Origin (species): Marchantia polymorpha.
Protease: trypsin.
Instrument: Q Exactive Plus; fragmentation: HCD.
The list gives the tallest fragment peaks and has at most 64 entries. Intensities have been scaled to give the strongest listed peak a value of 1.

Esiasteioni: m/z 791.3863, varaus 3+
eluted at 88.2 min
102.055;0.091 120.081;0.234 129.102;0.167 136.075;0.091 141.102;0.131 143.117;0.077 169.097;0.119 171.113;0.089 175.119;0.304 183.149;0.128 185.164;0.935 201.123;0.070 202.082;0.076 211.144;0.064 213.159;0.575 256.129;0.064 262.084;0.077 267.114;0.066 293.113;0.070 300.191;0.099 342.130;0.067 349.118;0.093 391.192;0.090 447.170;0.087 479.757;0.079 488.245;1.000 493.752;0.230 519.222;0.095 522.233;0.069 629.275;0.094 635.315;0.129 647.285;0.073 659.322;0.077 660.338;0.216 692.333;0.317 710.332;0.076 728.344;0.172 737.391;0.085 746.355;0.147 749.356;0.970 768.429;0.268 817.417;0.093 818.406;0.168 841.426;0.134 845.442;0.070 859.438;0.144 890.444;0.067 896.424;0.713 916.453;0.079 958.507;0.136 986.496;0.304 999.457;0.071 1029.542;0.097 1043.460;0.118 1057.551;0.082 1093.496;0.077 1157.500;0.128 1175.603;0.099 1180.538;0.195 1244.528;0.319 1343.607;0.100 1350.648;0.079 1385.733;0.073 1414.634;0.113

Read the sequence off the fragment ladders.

The precursor is at m/z 791.3863, its charge is 3+, and its neutral mass is 2371.137 Da.

Here is the y series, read from the C-terminus and starting from water plus a proton (19.018):
y1 175.119: +156.101 = R
y3 391.192: +216.073 = possibly D + T, or E + S (order not shown)
y4 488.245: +97.053 = P
y5 635.315: +147.070 = F
y6 692.333: +57.018 = G
y7 749.356: +57.023 = G
y8 896.424: +147.068 = F
y9 1043.460: +147.036 = M(+15.99)
y10 1157.500: +114.040 = N
y11 1244.528: +87.028 = S
y12 1343.607: +99.079 = V
y13 1414.634: +71.027 = A
End of the y ladder to MH+: 957.51 = residues left unassigned

b series (read from the N-terminus; start 1.007, a proton):
b2 213.159: +212.152 = possibly L/I + V (order not shown)
b3 300.191: +87.032 = S
b? 659.322: +359.131 = residues left unassigned
b? 746.355: +87.033 = S
b? 859.438: +113.083 = L/I
b? 958.507: +99.069 = V
b? 1029.542: +71.035 = A

That gives [212.152 Da]S[359.131 Da]SLVAVSNM(ox)FGGFP[216.073 Da]R; these steps do not settle the rest. L is written for L/I.

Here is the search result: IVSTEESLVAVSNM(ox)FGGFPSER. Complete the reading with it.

- IV: calculated 212.152, observed 212.152
- TEE: calculated 359.133, observed 359.131
- SE: calculated 216.075, observed 216.073
Total: 2371.137 Da calculated, 2371.137 Da from the precursor.

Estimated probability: 0.99
Annotated peaks:
ion	m/z
imm. E	102.06
imm. F	120.08
internal VA-CO	143.12
internal VA	171.11
y1	175.12
a2	185.16
internal SL	201.12
internal SN	202.08
b2	213.16
internal NM(ox)	262.08
b3	300.19
internal SNM(ox)	349.12
y3	391.19
internal STEE	447.17
y4	488.25
y9²⁺	522.23
y5	635.32
b6	659.32
y6	692.33
b7-H2O	728.34
b7	746.36
y7	749.36
b8-H2O	841.43
b8	859.44
y8	896.42
b9	958.51
b10	1029.54
y9	1043.46
y10	1157.50
y11-CH4SO	1180.54
y11	1244.53
y12	1343.61
y13-CH4SO	1350.65
y13	1414.63